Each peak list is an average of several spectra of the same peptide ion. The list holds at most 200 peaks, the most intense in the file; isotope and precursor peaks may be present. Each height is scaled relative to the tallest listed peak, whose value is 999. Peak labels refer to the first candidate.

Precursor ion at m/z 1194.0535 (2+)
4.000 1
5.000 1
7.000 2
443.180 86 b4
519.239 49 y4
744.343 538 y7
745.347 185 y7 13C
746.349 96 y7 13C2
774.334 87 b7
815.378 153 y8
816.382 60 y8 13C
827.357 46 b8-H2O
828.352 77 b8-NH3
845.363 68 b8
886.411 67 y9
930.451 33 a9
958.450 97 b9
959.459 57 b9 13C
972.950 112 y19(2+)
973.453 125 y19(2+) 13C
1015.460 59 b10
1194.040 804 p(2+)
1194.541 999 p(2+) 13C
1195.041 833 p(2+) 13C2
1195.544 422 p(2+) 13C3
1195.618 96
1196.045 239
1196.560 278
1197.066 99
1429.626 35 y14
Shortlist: {"ENQAPAYALGEIDEAAPGAENEK": "highly likely, 90%"}
Mods: none | Elemental formula: C101H155N27O40 | Calculated mass: 2386.0925 Da | Share of listed intensity explained: 88% | Cleavages seen: 9 of 22 | Stretches of unproven order: E1-A4, P5-Y7, E11-E14, P17-A19, E20-K23

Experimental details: Source species: Zea mays. Which fragmentation method? CID.